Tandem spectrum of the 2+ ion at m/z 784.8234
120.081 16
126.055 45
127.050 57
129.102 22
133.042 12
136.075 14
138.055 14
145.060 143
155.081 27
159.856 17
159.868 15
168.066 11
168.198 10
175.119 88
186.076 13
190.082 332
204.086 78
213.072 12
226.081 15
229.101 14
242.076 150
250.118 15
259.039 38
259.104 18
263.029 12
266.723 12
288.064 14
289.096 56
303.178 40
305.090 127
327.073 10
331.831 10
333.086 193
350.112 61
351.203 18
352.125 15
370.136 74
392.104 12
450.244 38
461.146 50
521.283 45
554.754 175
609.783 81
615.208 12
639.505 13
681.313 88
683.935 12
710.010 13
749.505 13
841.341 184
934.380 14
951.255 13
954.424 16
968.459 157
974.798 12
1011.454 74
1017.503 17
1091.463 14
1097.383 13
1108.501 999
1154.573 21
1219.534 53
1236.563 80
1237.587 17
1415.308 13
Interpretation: (cam)-DC(cam)QPGLC(cam)C(cam)AFQR
Certainty: moderate, 75%
Other contenders: D(cam)C(cam)QPGLC(cam)C(cam)AFQR [very weak, 15%]
Species: Homo sapiens
Observed mass: 1567.632 Da
Fragment matches (best match):
y9 1108.501
b2 333.086
y6 841.341
y9^2 554.754
a1 145.060
a2 305.090
y1 175.119
y5 681.313
y10 1236.563
y8 1011.454
int(C(cam)Q) 289.096
y10-17 1219.534
b3 461.146
y4 521.283
y2 303.178
y3 450.244
int(PG) 155.081
y7 954.424
Imm-F 120.081
y9-17 1091.463
Imm-C(cam) 133.042
b5 615.208
int(C(cam)C(cam)A) 392.104

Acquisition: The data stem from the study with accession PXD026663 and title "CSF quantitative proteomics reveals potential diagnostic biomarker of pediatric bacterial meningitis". The specimen is from Homo sapiens. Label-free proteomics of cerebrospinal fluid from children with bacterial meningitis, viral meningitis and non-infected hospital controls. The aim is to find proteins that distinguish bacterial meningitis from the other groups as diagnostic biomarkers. Sample details: material: cerebrospinal fluid. For digestion, trypsin was used. Mass spectrometer used: Q Exactive. Charge deconvolution was applied to those fragments whose charge was readable.